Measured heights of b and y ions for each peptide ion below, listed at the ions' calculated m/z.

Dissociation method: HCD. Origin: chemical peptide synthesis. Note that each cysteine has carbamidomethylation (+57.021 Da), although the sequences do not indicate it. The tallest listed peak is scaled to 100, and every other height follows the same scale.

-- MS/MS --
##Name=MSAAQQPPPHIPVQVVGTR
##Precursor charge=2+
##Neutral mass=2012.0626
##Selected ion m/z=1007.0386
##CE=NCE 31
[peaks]
175.119  7 [y1+], 219.080  2 [b2+], 276.167  2 [y2+], 290.117  13 [b3+], 333.188  5 [y3+]
361.154  14 [b4+], 432.257  4 [y4+], 489.213  16 [b5+], 531.325  3 [y5+], 553.327  4 [y10++]
601.854  13 [y11++], 617.271  13 [b6+], 650.380  38 [y12++], 659.383  2 [y6+], 698.907  100 [y13++]
714.324  3 [b7+], 855.505  81 [y8+], 862.484  3 [y16++], 968.589  14 [y9+], 1045.488  7 [b10+]
1105.648  4 [y10+], 1158.572  9 [b11+], 1202.700  25 [y11+], 1299.753  43 [y12+], 1396.806  99 [y13+]
1524.865  5 [y14+]

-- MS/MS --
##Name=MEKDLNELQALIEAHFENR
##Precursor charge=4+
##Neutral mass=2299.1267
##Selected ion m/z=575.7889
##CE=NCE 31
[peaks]
175.119  5 [y1+], 261.090  14 [b2+], 289.162  17 [y2+], 309.152  1 [b5++], 339.170  1 [y8+++]
351.670  14 [y5++], 366.173  4 [b6++], 376.865  2 [y9+++], 387.188  18 [y6++], 389.185  2 [b3+]
400.544  1 [y10+++], 418.204  10 [y3+], 430.695  32 [b7++], 451.709  26 [y7++], 480.925  2 [y12+++]
487.237  10 [b8++], 504.212  5 [b4+], 508.251  52 [y8++], 551.266  5 [b9++], 564.793  46 [y9++]
579.294  1 [b15+++], 586.784  3 [b10++], 600.312  100 [y10++], 617.296  7 [b5+], 664.341  47 [y11++]
680.688  6 [y17+++], 702.332  22 [y5+], 720.883  8 [y12++], 723.703  4 [y18+++], 731.339  6 [b6+]
773.369  20 [y6+], 785.405  2 [y13++], 860.382  31 [b7+], 898.968  1 [y15++], 902.411  27 [y7+]
973.466  5 [b8+], 1015.496  13 [y8+], 1101.525  1 [b9+], 1128.580  5 [y9+], 1172.562  1 [b10+]
1199.617  2 [y10+]

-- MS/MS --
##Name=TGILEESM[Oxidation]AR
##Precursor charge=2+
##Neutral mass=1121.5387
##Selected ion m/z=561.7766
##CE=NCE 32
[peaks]
159.076  21 [b2+], 175.119  6 [y1+], 246.156  5 [y2+], 272.160  73 [b3+], 369.658  1 [y6++]
385.245  6 [b4+], 393.191  4 [y3+], 426.200  6 [y7++], 480.223  26 [y4+], 482.742  1 [y8++]
514.287  2 [b5+], 609.266  59 [y5+], 738.309  100 [y6+], 851.393  99 [y7+], 964.477  5 [y8+]
1021.498  3 [y9+]

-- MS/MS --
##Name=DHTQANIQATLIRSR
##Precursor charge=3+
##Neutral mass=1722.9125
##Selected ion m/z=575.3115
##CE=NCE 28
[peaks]
175.119  1 [y1+], 253.093  50 [b2+], 262.151  1 [y2+], 354.141  8 [b3+], 373.238  1 [y6++]
390.685  1 [b7++], 408.756  1 [y7++], 418.252  1 [y3+], 454.715  1 [b8++], 472.785  1 [y8++]
482.199  2 [b4+], 529.327  1 [y9++], 553.237  2 [b5+], 586.349  7 [y10++], 621.867  21 [y11++]
644.420  1 [y5+], 667.279  2 [b6+], 685.897  40 [y12++], 731.892  1 [b13++], 736.421  100 [y13++]
745.468  1 [y6+], 775.408  1 [b14++], 780.363  1 [b7+], 816.505  1 [y7+], 944.564  1 [y8+]
979.459  1 [b9+]

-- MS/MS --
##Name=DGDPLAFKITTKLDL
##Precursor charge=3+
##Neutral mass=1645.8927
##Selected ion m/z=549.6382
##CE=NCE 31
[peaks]
132.102  53 [y1+], 173.056  35 [b2+], 247.129  6 [y2+], 288.083  40 [b3+], 466.295  9 [y8++]
488.308  7 [y4+], 539.829  7 [y9++], 569.257  8 [b6+], 575.348  26 [y10++], 589.356  13 [y5+]
631.890  26 [y11++], 680.416  100 [y12++], 690.403  27 [y6+], 716.325  6 [b7+], 737.929  15 [y13++]
766.440  37 [y14++], 803.487  11 [y7+], 931.582  8 [y8+], 1078.651  6 [y9+]

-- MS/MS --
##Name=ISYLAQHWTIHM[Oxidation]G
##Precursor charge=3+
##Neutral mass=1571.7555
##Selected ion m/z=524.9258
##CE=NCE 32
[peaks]
201.123  63 [b2+], 223.075  72 [y2+], 360.134  100 [y3+], 364.187  50 [b3+], 449.205  34 [y7++]
473.218  20 [y4+], 513.235  9 [y8++], 548.753  50 [y9++], 574.265  60 [y5+], 605.295  74 [y10++]
686.827  46 [y11++], 730.343  85 [y12++], 760.345  54 [y6+], 897.404  59 [y7+], 1025.462  12 [y8+]
1096.499  27 [y9+], 1100.552  29 [b9+], 1209.583  8 [y10+]

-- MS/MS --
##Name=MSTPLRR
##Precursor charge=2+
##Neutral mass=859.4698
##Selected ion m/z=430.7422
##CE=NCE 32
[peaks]
175.119  100 [y1+], 219.080  31 [b2+], 271.182  71 [y4++], 320.127  4 [b3+], 321.706  36 [y5++]
331.220  5 [y2+], 365.222  37 [y6++], 444.304  5 [y3+], 541.357  59 [y4+], 642.405  15 [y5+]
686.365  23 [b6+], 729.437  27 [y6+]

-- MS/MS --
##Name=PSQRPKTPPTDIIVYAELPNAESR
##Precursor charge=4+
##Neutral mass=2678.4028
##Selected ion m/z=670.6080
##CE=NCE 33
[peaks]
175.119  22 [y1+], 185.092  6 [b2+], 262.151  7 [y2+], 337.167  24 [y6++], 391.194  5 [y3+]
393.709  6 [y7++], 462.231  7 [y4+], 565.314  4 [b15+++], 576.274  13 [y5+], 603.317  14 [b11++]
659.859  28 [b12++], 673.326  100 [y6+], 705.376  5 [y19+++], 716.401  32 [b13++], 765.936  39 [b14++]
786.410  11 [y7+], 795.447  5 [b7+], 832.447  6 [y22+++], 847.467  10 [b15++], 882.986  13 [b16++]
915.453  12 [y8+], 947.507  13 [b17++], 986.490  7 [y9+], 1149.553  6 [y10+]

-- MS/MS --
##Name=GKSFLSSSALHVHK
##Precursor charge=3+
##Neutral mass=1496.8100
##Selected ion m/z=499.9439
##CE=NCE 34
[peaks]
137.081  3 [b3++], 147.113  46 [y1+], 186.124  100 [b2+], 260.653  8 [y4++], 273.156  18 [b3+]
284.172  60 [y2+], 317.195  6 [y5++], 383.240  29 [y3+], 396.230  16 [y7++], 420.224  12 [b4+]
439.746  11 [y8++], 483.262  39 [y9++], 520.299  48 [y4+], 539.804  28 [y10++], 558.296  8 [b11++]
613.338  21 [y11++], 620.340  9 [b6+], 633.383  20 [y5+], 656.854  29 [y12++], 704.420  22 [y6+]
707.372  5 [b7+], 791.452  29 [y7+], 794.404  5 [b8+], 865.441  7 [b9+], 878.484  30 [y8+]
965.516  64 [y9+], 1078.600  19 [y10+]